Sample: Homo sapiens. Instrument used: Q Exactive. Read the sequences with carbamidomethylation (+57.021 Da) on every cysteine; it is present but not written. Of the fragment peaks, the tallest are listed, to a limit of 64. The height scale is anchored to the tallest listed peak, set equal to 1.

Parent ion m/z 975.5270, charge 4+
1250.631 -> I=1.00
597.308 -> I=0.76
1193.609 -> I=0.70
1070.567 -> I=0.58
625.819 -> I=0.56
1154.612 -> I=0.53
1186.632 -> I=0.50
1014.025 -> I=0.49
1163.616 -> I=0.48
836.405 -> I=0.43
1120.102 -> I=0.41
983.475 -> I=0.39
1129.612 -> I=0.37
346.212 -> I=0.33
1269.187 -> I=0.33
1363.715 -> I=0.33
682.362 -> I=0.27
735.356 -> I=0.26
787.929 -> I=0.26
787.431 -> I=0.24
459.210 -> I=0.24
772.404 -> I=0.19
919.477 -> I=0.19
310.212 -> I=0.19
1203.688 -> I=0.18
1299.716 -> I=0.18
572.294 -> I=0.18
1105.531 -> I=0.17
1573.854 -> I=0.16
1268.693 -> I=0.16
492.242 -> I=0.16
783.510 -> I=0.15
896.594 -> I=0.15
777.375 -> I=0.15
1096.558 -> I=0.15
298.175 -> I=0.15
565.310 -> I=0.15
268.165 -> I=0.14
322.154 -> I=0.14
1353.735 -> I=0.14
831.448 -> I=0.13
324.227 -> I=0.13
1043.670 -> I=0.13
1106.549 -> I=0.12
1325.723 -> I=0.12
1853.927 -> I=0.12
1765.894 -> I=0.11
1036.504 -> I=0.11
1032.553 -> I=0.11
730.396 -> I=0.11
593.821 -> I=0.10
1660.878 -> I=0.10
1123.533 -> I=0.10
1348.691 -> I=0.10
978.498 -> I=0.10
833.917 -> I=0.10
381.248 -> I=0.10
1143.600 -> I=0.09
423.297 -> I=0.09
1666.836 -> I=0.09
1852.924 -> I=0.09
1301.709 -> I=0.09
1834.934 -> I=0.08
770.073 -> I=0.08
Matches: {"VFVKPLVLFCPPEHYEALVSPILGPLFTYLHM(+15.99)R": "very strong, 99%"}
Modifications: oxidation on M32
Theoretical neutral mass: 3898.0718 Da
Matched intensity: 88%
Cleavages seen: 20 of 32
Protein: Exportin-5 (XPO5, Q9HAV4)
Residues: 894-926
Organism: Homo sapiens
Order not fixed by the main ion series: V1-V3, K4-V7, P11-E16, P21-I22, M32-R33
Identified fragments: 322.154 (y2), 459.210 (y3), 572.294 (y4), 735.356 (y5), 836.405 (y6), 983.475 (y7), 492.242 (y7(2+)), 1096.558 (y8), 1193.609 (y9), 597.308 (y9(2+)), 1250.631 (y10), 625.819 (y10(2+)), 1363.715 (y11), 682.362 (y11(2+)), 1573.854 (y13), 787.431 (y13(2+)), 1660.878 (y14), 1348.691 (y23(2+)), 346.212 (b3), 783.510 (b7), 896.594 (b8), 1043.670 (b9), 1203.688 (b10), 978.498 (b16(2+)), 1014.025 (b17(2+)), 1070.567 (b18(2+)), 1120.102 (b19(2+)), 1163.616 (b20(2+)), 1268.693 (b22(2+)), 1353.735 (b24(2+)), 772.404 (y6-CH4SO), 919.477 (y7-CH4SO), 1032.553 (y8-CH4SO), 1129.612 (y9-CH4SO), 565.310 (y9-CH4SO(2+)), 1186.632 (y10-CH4SO), 593.821 (y10-CH4SO(2+)), 1299.716 (y11-CH4SO), 730.396 (y12-NH3(2+)), 1154.612 (b20-H2O(2+)), 268.165 (int(LGP)), 298.175 (int(SPI)), 310.212 (int(PLV)), 324.227 (int(PIL)), 381.248 (int(PILG)), 423.297 (int(PLVL)), 787.929 (y13(2+) 13C), 1269.187 (b22(2+) 13C)